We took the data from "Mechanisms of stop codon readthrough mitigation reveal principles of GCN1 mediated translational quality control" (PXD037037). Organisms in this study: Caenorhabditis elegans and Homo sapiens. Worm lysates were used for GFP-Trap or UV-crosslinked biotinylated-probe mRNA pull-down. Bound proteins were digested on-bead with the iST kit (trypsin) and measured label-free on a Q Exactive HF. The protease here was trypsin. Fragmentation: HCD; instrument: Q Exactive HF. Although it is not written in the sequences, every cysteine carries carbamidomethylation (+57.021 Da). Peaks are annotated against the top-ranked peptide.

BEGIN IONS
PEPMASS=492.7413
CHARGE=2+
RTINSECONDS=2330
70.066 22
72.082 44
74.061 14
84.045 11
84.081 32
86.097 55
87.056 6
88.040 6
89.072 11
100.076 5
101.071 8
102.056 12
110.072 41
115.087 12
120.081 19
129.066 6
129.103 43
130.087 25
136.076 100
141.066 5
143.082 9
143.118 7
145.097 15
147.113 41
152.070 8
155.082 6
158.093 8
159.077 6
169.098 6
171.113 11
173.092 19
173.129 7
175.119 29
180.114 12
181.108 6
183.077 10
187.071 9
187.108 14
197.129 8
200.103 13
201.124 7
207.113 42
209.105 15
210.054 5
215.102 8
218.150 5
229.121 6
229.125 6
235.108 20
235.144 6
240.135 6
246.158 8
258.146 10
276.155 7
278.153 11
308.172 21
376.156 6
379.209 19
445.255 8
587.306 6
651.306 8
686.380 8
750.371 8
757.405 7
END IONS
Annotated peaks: 147.11 = y(1) | 276.16 = y(2) | 651.31 = y(5) | 750.37 = y(6) | 235.11 = b(2) | 129.10 = y(1)-18 | 130.09 = y(1)-17 | 258.15 = y(2)-18 | 587.31 = y(5)-64 | 757.41 = y(7)-64 | 207.11 = a(2) | 376.16 = VEM(ox) internal | 72.08 = immonium V | 84.05 = immonium E-18 | 84.08 = immonium K-17 | 102.06 = immonium E | 136.08 = immonium Y
Rank 1: YAVEM(ox)VEK (high, 95%)
Formula: C43H69N9O15S
Calculated mass: 983.4634 Da
Precursor mass error: +4.7 ppm
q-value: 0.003
From protein: Nose resistant to fluoxetine protein 6 (nrf-6, Q09225)
Protein positions: 94-101
Organism: Caenorhabditis elegans
Order not fixed by the main ion series: Y1-A2, E4-V6